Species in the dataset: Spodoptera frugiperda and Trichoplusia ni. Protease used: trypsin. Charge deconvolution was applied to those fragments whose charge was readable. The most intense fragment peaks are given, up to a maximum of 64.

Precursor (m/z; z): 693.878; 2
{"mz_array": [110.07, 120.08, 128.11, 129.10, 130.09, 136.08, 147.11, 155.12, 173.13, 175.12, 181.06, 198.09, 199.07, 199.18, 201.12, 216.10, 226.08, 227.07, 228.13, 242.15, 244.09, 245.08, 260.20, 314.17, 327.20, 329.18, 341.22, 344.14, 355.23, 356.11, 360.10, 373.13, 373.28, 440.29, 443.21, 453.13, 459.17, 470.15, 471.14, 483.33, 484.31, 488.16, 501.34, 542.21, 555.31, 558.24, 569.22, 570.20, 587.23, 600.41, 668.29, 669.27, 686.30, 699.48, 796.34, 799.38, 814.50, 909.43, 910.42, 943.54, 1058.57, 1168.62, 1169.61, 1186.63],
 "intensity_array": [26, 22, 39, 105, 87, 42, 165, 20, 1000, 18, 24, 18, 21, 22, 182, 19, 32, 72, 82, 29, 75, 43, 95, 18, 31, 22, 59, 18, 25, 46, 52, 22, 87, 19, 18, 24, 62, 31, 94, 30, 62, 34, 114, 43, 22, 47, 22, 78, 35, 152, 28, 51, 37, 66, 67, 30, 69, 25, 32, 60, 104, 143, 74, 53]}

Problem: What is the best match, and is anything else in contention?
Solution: TVQDEDVVQLIK
How sure: 0.99

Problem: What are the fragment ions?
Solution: a2 = 173.13, b2 = 201.12, y1 = 147.11, y5 = 600.41, y10-H2O = 1168.62, y4 = 501.34, y1-H2O = 129.10, y9 = 1058.57, y2 = 260.20, y1-NH3 = 130.09, y3 = 373.28, internal VQ = 228.13, internal QD = 244.09, y10-NH3 = 1169.61, internal DE-H2O = 227.07, y7 = 814.50, y6 = 699.48, y4-NH3 = 484.31, internal DEDV = 459.17, y8 = 943.54, internal VQL = 341.22, y10 = 1186.63, internal DED = 360.10, internal DE = 245.08, internal QDED = 488.16, internal VVQ = 327.20, y4-H2O = 483.33, internal QL = 242.15, internal QLI = 355.23, b3 = 329.18, internal QDE = 373.13, internal VVQL = 440.29, internal QD-CO = 216.10, internal EDV = 344.14, internal DVV = 314.17, internal EDVV = 443.21